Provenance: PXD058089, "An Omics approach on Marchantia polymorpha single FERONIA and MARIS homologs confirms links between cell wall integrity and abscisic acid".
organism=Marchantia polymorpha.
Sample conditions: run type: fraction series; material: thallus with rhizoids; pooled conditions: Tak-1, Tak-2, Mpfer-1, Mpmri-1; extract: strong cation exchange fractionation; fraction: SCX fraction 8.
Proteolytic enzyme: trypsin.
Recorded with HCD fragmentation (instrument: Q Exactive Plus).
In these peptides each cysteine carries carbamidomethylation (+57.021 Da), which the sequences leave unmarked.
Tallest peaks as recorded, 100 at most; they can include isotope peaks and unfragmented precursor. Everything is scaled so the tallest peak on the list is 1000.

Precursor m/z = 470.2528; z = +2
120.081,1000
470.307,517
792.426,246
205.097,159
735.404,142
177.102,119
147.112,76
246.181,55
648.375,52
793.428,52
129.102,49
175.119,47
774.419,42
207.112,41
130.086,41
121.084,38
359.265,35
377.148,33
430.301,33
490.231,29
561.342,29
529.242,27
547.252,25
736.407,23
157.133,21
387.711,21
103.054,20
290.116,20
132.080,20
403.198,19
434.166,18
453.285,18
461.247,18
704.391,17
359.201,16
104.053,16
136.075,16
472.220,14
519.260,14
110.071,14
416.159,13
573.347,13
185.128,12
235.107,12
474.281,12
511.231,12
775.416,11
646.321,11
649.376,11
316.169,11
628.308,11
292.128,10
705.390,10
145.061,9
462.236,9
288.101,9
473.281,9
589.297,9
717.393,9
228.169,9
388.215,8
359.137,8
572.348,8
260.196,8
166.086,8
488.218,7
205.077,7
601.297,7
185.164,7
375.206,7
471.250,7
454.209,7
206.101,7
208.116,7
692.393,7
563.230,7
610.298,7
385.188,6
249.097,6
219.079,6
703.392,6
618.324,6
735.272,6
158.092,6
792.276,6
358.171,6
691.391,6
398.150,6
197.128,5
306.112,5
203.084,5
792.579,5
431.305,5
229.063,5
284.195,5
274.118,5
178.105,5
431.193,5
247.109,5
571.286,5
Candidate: FGSSMALVK - very strong, 99%
Modified residues: none | Matched intensity: 69% | Bond coverage: 8 of 8 | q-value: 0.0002 | Source protein: Glycolipid transfer protein domain-containing protein (AXG93_4332s1210, A0A176W3L3) | Organism: Marchantia polymorpha | Observed mass: 938.491 Da | Residues the ladder does not order: none
Peak annotations:
y1 147.112
y2 246.181
y3 359.265
y4 430.301
y5 561.342
y6 648.375
y7 735.404
y8 792.426
b2 205.097
b3 292.128
y1-H2O 129.102
y1-NH3 130.086
y2-H2O 228.169
y7-H2O 717.393
y7-H2O^2 359.201
y8-H2O 774.419
y8-H2O^2 387.711
b3-H2O 274.118
b6-H2O 563.230
a2 177.102
parent-H2O^2 461.247
int GS 145.061
int AL-CO 157.133
int AL 185.128
int MA 203.084
int SM 219.079
int ALV 284.195
int SSM-H2O 288.101
int SMA 290.116
int SSM 306.112
int MAL 316.169
int SSMA 377.148
int SMAL 403.198
imm M 104.053
imm F 120.081
imm F iso1 121.084
a2 iso1 178.105
b2 iso1 206.101
y8-H2O^2 iso1 388.215
y4 iso1 431.305
y6 iso1 649.376
y7 iso1 736.407
y8-H2O iso1 775.416
y8 iso1 793.428